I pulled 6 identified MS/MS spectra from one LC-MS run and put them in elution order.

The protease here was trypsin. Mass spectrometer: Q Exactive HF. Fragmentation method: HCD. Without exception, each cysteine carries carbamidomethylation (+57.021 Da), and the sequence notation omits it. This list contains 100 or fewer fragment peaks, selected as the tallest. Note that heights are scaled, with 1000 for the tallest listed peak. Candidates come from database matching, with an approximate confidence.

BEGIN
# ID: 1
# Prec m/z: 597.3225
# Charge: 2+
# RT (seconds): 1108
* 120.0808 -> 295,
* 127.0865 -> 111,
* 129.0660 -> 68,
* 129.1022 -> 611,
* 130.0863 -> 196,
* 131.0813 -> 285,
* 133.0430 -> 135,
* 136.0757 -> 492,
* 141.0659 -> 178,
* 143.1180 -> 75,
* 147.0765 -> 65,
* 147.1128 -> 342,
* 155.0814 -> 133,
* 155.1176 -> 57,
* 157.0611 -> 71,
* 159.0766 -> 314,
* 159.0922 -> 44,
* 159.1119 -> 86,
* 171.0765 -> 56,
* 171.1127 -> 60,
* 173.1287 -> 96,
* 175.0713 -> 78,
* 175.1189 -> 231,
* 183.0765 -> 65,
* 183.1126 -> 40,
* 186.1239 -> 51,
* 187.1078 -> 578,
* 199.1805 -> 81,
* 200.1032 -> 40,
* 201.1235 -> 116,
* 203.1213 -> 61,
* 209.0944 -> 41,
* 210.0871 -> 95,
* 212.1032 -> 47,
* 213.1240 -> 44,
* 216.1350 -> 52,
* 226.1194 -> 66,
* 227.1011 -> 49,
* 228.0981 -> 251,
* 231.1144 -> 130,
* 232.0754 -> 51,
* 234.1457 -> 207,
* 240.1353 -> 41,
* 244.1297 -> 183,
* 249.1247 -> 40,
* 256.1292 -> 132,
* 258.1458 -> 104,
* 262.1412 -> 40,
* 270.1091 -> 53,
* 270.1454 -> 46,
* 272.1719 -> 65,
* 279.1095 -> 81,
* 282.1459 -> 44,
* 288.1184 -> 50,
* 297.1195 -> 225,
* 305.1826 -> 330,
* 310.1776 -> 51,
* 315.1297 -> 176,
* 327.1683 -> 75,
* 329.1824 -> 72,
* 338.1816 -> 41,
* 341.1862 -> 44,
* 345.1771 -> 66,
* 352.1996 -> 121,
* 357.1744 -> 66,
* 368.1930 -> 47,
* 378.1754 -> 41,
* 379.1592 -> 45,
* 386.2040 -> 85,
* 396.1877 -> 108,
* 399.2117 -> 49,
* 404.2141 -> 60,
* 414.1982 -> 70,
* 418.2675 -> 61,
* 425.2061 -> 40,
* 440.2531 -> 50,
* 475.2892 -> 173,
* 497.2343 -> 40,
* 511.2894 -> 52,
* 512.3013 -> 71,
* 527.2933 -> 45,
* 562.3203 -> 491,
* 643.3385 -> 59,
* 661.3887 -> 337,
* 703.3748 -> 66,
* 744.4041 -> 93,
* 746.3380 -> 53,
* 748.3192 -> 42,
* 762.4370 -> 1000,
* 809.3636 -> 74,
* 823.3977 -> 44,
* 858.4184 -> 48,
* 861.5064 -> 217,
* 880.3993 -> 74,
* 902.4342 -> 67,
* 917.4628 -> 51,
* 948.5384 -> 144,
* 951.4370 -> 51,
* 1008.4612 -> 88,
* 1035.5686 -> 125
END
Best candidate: GTSSVTVSGIASK
Match probability: 99%
Peak assignments: y1-H2O 129.1022, y1-NH3 130.0863, a2 131.0813, b2-H2O 141.0659, y1 147.1128, b2 159.0766, y2-H2O 216.1350, int(VSG-H2O) 226.1194, b3-H2O 228.0981, y2 234.1457, int(SGI-H2O) 240.1353, int(VSG) 244.1297, int(SGI) 258.1458, y3 305.1826, b4-H2O 315.1297, int(SGIA) 329.1824, int(TVSG) 345.1771, b5-H2O 414.1982, y4 418.2675, y5 475.2892, y6 562.3203, y7 661.3887, y8 762.4370, y9 861.5064, y10 948.5384, y11 1035.5686

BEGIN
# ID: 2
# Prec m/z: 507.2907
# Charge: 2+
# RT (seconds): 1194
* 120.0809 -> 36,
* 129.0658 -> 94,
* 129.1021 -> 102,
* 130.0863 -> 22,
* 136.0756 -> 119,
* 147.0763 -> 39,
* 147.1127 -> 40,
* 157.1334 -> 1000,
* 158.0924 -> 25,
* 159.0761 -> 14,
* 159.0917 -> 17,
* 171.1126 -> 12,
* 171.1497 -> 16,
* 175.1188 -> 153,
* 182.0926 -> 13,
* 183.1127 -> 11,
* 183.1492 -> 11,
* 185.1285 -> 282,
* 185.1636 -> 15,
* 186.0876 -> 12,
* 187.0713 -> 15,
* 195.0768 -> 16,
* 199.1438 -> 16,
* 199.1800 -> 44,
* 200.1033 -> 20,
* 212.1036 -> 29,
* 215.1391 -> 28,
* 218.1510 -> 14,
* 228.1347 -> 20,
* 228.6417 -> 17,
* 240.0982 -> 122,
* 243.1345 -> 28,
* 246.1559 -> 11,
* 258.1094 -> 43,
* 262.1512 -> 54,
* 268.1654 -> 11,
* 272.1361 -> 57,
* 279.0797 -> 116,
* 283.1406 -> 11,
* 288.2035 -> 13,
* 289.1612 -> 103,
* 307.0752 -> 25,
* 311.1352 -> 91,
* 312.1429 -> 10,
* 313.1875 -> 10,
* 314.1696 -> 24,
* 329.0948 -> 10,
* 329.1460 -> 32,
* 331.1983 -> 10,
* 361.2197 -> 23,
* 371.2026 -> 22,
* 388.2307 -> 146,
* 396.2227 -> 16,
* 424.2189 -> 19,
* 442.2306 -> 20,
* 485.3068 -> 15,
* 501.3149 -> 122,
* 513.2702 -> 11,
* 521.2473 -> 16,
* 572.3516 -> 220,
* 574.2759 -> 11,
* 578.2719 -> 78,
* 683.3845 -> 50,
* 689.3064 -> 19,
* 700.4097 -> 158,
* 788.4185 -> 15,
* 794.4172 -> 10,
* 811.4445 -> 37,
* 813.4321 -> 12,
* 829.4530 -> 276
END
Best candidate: AIEQALVNR
Match probability: 99%
Peak assignments: a2 157.1334, y1-NH3 158.0924, y1 175.1188, b2 185.1285, int(QA) 200.1033, int(IE-CO) 215.1391, int(EQ-H2O) 240.0982, int(IE) 243.1345, int(EQ) 258.1094, y2-NH3 272.1361, y2 289.1612, int(EQA-H2O) 311.1352, int(QAL) 313.1875, b3 314.1696, int(EQA) 329.1460, y3-NH3 371.2026, y3 388.2307, b4-H2O 424.2189, b4 442.2306, y4 501.3149, b5 513.2702, y5 572.3516, y6-NH3 683.3845, y6 700.4097, y7-H2O 811.4445, y7 829.4530

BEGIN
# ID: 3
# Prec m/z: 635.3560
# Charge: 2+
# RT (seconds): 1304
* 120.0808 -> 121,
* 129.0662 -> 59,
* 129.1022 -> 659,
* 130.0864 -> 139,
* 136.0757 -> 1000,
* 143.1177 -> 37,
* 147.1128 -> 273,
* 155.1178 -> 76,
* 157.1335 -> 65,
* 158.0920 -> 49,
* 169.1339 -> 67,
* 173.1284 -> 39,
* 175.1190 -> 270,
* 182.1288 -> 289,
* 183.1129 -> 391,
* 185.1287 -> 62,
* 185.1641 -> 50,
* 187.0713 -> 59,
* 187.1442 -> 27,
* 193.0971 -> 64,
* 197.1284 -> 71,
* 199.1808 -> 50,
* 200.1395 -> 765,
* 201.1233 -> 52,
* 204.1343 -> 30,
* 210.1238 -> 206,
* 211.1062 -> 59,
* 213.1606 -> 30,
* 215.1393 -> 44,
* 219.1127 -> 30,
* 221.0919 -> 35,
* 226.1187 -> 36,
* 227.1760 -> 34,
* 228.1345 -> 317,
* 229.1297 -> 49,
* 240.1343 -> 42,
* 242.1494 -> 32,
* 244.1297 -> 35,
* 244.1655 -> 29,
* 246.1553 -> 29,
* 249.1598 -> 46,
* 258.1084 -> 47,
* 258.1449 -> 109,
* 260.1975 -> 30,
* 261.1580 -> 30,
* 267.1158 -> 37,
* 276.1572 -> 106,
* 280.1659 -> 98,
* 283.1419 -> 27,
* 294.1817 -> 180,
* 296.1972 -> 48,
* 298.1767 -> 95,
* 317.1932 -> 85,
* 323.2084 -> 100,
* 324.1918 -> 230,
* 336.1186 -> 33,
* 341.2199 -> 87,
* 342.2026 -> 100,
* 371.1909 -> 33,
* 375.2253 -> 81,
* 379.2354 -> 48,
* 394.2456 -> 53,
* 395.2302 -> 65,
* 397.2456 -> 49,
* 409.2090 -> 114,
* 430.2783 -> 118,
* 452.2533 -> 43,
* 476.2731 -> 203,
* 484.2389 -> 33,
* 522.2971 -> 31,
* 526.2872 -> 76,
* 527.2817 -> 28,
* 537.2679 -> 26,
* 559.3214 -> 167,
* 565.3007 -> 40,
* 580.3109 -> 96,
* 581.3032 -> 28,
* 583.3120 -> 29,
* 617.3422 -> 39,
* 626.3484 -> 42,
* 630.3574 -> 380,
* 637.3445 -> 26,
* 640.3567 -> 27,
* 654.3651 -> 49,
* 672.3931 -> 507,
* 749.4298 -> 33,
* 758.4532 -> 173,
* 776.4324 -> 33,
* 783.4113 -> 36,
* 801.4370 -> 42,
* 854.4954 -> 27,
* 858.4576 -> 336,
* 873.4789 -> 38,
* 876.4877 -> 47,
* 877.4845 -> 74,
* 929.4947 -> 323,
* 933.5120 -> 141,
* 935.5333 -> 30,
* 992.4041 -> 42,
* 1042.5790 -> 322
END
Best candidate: QVLAGEPVTVEK
Match probability: 99%
Peak assignments: int(AG) 129.0662, y1-H2O 129.1022, y1-NH3 130.0864, y1 147.1128, int(LA-CO) 157.1335, int(PV-CO) 169.1339, int(VT-CO) 173.1284, int(VT-H2O) 183.1129, int(LA) 185.1287, int(VL-CO) 185.1641, int(GE) 187.0713, int(PV) 197.1284, a2 200.1395, int(VT) 201.1233, b2-H2O 210.1238, b2-NH3 211.1062, int(VL) 213.1606, b2 228.1345, int(LAG) 242.1494, int(AGE) 258.1084, y2-H2O 258.1449, y2 276.1572, int(PVT-H2O) 280.1659, int(PVT) 298.1767, b3-H2O 323.2084, b3-NH3 324.1918, b3 341.2199, int(LAGE) 371.1909, y3 375.2253, b4-H2O 394.2456, b4-NH3 395.2302, int(PVTV) 397.2456, b5-NH3 452.2533, y4 476.2731, int(PVTVE) 526.2872, b6-H2O 580.3109, precursor-H2O++ 626.3484, y6 672.3931, b8-H2O 776.4324, y7 801.4370, y8 858.4576, b9-H2O 877.4845, y9 929.4947, y10 1042.5790

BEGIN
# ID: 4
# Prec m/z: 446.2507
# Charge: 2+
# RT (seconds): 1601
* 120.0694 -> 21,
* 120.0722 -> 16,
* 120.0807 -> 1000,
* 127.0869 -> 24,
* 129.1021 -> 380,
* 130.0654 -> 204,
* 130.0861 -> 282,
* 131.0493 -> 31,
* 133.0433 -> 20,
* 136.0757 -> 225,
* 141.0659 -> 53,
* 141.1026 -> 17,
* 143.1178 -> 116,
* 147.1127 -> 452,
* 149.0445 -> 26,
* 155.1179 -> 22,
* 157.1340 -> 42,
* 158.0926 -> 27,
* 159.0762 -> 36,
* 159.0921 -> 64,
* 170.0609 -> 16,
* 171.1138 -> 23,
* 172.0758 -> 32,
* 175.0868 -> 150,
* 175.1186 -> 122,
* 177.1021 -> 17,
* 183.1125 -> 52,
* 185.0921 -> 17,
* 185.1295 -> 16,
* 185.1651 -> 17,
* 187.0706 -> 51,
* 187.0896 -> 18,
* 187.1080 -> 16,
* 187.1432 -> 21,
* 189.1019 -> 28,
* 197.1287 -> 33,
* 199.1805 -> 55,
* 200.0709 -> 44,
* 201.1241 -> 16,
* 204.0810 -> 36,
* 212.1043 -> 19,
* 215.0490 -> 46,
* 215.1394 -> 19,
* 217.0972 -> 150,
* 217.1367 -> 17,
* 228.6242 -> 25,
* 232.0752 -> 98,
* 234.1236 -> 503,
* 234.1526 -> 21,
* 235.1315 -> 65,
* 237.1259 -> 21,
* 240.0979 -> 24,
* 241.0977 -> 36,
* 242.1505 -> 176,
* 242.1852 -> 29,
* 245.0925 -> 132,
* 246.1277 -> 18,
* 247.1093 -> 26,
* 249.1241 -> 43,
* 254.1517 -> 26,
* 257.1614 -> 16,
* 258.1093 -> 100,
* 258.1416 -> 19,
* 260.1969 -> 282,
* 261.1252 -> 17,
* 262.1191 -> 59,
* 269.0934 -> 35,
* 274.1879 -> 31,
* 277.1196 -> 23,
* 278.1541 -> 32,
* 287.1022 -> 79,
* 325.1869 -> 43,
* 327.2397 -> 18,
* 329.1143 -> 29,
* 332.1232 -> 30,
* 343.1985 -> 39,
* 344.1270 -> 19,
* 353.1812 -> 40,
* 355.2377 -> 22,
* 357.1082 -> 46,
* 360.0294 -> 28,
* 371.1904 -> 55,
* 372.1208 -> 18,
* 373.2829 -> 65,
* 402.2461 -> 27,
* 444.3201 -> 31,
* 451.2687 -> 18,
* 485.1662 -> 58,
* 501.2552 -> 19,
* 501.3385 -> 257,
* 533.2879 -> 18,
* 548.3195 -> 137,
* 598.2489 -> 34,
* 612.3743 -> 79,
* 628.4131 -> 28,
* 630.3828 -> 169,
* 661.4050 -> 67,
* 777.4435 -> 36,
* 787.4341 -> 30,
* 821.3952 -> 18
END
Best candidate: NFEGALLK
Match probability: 99%
Peak assignments: imm F 120.0807, y1-H2O 129.1021, y1-NH3 130.0861, y1 147.1127, int(AL-CO) 157.1340, int(EG-CO) 159.0762, int(AL) 185.1295, int(EG) 187.0706, a2 234.1236, int(EGA-H2O) 240.0979, int(GAL) 242.1505, y2-H2O 242.1852, b2-NH3 245.0925, int(FE-CO) 249.1241, int(EGA) 258.1093, y2 260.1969, b2 262.1191, int(FE) 277.1196, int(EGAL) 371.1904, y3 373.2829, y4 444.3201, y5 501.3385, y6-H2O 612.3743, y6 630.3828, y7 777.4435

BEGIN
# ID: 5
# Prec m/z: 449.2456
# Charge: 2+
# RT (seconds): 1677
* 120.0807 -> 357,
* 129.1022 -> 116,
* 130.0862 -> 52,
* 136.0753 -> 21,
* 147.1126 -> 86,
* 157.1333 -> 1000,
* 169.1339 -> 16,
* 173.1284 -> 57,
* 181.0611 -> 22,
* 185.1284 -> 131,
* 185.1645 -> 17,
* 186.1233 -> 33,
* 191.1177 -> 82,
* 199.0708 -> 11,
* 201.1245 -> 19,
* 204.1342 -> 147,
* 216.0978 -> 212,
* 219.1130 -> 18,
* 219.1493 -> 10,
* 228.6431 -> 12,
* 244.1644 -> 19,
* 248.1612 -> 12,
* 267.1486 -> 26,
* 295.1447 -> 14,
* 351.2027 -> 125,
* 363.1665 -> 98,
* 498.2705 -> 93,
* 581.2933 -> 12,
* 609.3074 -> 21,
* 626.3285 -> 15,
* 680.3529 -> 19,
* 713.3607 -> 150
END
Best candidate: AISQFFGK
Match probability: 99%
Peak assignments: imm F 120.0807, y1-H2O 129.1022, y1-NH3 130.0862, y1 147.1126, a2 157.1333, int(IS-CO) 173.1284, b2 185.1284, y2-H2O 186.1233, int(IS) 201.1245, y2 204.1342, int(SQ) 216.0978, a3 244.1644, int(FF-CO) 267.1486, int(FF) 295.1447, y3 351.2027, int(SQF) 363.1665, y4 498.2705, y5-NH3 609.3074, y5 626.3285, y6 713.3607

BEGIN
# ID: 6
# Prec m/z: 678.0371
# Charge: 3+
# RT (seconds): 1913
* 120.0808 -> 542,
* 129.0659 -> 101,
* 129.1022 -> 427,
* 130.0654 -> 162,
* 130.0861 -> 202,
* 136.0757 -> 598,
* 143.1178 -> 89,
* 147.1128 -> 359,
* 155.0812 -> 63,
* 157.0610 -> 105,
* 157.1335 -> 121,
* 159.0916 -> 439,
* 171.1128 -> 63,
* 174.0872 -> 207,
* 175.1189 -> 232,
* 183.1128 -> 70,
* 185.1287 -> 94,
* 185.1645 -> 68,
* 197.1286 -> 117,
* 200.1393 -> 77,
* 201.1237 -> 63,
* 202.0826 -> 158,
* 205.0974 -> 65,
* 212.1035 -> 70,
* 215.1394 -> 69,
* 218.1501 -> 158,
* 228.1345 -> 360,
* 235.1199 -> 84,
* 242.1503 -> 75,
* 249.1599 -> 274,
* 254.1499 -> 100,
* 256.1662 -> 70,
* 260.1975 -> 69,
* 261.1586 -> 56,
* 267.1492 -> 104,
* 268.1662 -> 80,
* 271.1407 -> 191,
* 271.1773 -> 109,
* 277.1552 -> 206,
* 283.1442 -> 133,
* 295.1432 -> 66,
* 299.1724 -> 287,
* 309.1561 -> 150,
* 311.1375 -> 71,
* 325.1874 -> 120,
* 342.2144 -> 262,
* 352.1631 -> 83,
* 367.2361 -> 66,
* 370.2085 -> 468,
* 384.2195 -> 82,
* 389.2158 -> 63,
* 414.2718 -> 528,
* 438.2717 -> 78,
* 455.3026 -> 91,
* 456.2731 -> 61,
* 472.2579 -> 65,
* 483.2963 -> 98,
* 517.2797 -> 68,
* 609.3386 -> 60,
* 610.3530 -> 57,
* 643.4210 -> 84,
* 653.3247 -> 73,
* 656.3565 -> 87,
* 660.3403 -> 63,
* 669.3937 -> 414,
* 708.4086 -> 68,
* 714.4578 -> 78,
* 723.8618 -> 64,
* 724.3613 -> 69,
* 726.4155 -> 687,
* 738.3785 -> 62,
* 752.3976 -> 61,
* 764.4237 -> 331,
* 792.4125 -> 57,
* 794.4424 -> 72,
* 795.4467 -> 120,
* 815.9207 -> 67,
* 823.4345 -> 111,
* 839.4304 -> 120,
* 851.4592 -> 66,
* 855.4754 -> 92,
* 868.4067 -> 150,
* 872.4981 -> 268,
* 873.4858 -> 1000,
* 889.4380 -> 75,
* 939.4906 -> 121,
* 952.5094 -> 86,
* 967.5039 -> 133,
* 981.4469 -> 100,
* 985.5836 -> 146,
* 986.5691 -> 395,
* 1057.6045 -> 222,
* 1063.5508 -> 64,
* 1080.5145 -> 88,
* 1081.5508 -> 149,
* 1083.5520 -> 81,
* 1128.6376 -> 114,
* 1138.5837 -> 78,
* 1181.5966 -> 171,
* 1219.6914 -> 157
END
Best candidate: RLWPEEGVVDHAGIAAALK
Match probability: 90%
Peak assignments: y1-H2O 129.1022, y1-NH3 130.0861, y1 147.1128, imm W 159.0916, y2 260.1975, b3 456.2731, y7 643.4210, y8 714.4578, b13++ 723.8618, b13++ M+1 724.3613, b15++ 815.9207, b8 967.5039, b10 1181.5966
Likely also present: AGVAAIFGPGTPVAK, 2+, precursor 678.39. Ions: b2 129.0659, y2 218.1501, b3 228.1345, b4 299.1724, b5 370.2085, y4 414.2718, b6 483.2963, y7 669.3937, y8 726.4155, y9 873.4858, y10 986.5691, y11 1057.6045, y12 1128.6376